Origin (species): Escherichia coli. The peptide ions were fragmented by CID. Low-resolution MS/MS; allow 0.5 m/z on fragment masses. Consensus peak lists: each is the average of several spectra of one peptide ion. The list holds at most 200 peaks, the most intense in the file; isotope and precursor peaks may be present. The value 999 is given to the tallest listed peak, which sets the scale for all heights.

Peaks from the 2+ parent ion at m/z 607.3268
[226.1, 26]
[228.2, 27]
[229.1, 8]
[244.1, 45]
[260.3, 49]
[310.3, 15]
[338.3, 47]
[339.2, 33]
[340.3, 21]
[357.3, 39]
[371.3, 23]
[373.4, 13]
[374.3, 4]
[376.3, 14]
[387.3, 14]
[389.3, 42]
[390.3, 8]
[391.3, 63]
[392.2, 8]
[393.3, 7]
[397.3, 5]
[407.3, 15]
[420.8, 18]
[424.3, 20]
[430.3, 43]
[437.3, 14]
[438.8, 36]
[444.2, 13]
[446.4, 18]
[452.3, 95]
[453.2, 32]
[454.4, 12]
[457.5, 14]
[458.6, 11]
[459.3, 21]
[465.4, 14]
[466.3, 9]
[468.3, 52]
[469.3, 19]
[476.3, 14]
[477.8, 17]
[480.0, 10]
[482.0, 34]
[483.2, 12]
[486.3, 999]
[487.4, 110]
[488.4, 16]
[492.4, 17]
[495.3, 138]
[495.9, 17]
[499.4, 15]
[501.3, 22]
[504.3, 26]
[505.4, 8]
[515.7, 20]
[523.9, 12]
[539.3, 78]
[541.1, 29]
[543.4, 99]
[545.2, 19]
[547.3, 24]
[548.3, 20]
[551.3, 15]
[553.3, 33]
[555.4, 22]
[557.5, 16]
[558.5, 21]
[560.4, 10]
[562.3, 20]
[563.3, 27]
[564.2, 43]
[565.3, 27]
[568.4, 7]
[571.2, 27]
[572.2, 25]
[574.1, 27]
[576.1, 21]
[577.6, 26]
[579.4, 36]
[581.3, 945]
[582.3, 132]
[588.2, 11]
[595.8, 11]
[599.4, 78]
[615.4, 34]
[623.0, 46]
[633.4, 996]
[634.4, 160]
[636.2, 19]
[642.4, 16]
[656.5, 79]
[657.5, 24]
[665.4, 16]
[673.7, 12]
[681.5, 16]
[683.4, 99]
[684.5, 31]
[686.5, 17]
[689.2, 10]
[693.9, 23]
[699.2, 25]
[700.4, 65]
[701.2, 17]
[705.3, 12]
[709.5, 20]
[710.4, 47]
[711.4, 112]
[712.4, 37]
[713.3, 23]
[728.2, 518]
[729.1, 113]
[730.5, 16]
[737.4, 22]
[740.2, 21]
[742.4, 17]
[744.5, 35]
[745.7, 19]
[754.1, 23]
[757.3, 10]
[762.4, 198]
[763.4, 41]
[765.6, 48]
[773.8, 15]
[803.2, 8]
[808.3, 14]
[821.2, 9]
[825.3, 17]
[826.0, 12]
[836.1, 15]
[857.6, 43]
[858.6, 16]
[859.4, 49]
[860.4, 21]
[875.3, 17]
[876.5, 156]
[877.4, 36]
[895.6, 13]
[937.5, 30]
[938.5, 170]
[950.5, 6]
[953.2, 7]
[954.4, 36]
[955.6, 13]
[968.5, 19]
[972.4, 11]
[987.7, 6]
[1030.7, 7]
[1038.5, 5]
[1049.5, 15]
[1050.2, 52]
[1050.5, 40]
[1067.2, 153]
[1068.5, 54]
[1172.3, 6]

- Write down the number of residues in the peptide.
  Length: 10 residues.

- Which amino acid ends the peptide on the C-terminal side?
  Lysine, symbol K.

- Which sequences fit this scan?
  Q[Gln->pyro-Glu]LLNEFPELK (very high)

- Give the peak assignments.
  486.3 y4, 633.4 y5, 581.3 b5, 728.2 b6, 762.4 y6, 634.4 y5 isotope, 876.5 y7, 495.3 y8(2+), 582.3 b5 isotope, 729.1 b6 isotope, 711.4 b6-17, 487.4 y4 isotope, 452.3 b4, 700.4 a6, 468.3 y4-18, 260.3 y2, 859.4 y7-17, 338.3 b3, 710.4 b6-18, 564.2 b5-17, 389.3 y3, 763.4 y6 isotope, 1050.5 b9-17, 712.4 b6-17 isotope, 877.4 y7 isotope, 954.4 b8, 615.4 y5-18, 553.3 a5, 453.2 b4 isotope, 937.5 b8-17, 563.3 b5-18, 371.3 y3-18, 860.4 y7-17 isotope, 955.6 b8 isotope, 390.3 y3 isotope

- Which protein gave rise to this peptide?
  Fe/S biogenesis protein NfuA (nfuA, P63020), residues 166 to 175.

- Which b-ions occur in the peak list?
  b3, b4, b5, b6 and b8.

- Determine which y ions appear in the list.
  y2, y3, y4, y5, y6, y7 and y8.

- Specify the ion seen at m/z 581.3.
  The peak at m/z 581.3 is assigned to b5, which represents the first 5 residues (QLLNE), charge 1+.